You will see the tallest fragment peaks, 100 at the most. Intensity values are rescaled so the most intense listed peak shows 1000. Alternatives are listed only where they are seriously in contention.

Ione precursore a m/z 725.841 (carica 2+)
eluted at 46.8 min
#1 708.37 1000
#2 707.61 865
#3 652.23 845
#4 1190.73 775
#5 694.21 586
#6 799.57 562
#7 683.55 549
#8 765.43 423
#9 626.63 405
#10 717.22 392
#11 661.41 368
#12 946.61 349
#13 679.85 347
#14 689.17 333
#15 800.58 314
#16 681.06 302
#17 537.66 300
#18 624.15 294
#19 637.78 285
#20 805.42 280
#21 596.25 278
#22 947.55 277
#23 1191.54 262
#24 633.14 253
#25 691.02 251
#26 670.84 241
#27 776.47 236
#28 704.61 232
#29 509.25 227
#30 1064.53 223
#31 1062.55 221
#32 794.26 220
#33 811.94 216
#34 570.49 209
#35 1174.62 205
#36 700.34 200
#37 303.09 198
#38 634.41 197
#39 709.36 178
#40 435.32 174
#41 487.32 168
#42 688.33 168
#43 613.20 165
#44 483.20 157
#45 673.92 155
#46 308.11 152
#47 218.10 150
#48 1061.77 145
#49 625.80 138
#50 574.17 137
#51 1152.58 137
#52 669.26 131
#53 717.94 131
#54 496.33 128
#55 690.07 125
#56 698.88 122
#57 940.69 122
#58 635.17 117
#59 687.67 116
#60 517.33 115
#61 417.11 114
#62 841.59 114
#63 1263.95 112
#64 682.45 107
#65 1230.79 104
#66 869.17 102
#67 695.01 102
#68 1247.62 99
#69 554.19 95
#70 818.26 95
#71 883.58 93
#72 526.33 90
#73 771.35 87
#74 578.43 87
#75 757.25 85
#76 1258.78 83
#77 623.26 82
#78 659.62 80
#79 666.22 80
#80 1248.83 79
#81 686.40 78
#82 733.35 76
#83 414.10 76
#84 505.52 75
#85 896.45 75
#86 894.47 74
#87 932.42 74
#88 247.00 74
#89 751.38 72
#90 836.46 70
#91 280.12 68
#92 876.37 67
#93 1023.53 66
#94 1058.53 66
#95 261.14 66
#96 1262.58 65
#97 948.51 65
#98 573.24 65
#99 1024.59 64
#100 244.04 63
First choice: LSVKEEIM(ox)DEGQG [0.99]
Modifications: oxidation on M8 | Molecular formula: C59H99N15O25S | Theoretical neutral mass: 1449.6657 Da | Intensity explained: 23% | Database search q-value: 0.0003 | Precursor neutral mass: 1449.667 Da | Order taken from the database: L1-K4, D9-E10, Q12-G13
Peaks accounted for: y3 (261.14), y5-H2O (487.32), y6 (652.23), b6 (686.40), p-H2O(2+) (717.22), y7 (765.43), b7 (799.57), b7 isotope (800.58), y8-H2O (876.37), y8 (894.47), b8 (946.61), y9 (1023.53), b10 (1190.73), b10 isotope (1191.54), b11 (1247.62)

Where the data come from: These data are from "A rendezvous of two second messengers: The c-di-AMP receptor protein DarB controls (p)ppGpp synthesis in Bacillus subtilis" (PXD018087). Organism of origin: Bacillus subtilis subsp. subtilis str. 168. Pull-down eluates separated by SDS-PAGE; gel bands in-gel trypsin digested, C18 StageTip cleanup; nano-RSLC on Acclaim PepMap C18 50 cm column; Q Exactive HF or LTQ Orbitrap Velos, data-dependent top10 HCD. Experimental condition: strain: 168; material: affinity pull-down eluate; extract: SDS-PAGE gel band, in-gel trypsin digest. Protein digestion was performed with trypsin. Fragmentation used: CID. Expect fragment mass errors of up to 0.5 m/z.